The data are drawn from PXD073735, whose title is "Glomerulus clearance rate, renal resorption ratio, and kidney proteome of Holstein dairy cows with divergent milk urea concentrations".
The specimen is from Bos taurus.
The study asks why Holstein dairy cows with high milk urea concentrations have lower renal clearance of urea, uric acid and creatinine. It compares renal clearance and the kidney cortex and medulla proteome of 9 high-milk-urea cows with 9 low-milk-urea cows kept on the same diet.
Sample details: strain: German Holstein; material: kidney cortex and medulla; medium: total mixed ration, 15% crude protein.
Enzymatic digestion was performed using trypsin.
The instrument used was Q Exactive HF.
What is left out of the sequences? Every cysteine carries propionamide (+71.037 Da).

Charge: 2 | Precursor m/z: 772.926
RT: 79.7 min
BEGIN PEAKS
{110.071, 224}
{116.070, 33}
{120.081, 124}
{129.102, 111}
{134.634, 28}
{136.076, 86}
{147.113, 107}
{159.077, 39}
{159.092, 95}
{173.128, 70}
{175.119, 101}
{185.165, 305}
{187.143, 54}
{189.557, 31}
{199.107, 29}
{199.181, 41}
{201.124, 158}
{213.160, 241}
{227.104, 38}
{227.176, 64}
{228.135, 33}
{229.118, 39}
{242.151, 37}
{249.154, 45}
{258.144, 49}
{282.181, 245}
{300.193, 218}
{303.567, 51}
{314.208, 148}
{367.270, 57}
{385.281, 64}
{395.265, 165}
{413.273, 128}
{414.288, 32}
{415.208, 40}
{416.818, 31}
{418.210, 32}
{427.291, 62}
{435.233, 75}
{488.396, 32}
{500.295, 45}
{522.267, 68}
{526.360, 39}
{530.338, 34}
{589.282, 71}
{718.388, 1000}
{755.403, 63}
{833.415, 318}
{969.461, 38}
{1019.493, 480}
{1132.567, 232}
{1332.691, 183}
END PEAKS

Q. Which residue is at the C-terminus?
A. Residue: arginine (R).

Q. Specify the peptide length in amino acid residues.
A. 13 residues in total.

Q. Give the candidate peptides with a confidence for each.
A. IVSLLWDPVSPYR
Confidence in the match: 99%

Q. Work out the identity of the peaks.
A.
136.076	imm. Y
159.092	imm. W
173.128	int. SL-CO
175.119	y1
185.165	a2
199.181	int. LL-CO
201.124	int. SL
213.160	b2
227.176	int. LL
282.181	b3-H2O
300.193	b3
314.208	int. SLL
385.281	a4
395.265	b4-H2O
413.273	b4
418.210	y3-NH3
435.233	y3
522.267	y4
526.360	b5
718.388	y6
833.415	y7
1019.493	y8
1132.567	y9
1332.691	y11

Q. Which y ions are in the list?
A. y1, y3, y4, y6, y7, y8, y9 and y11.

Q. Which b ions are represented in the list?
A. b2, b3, b4 and b5.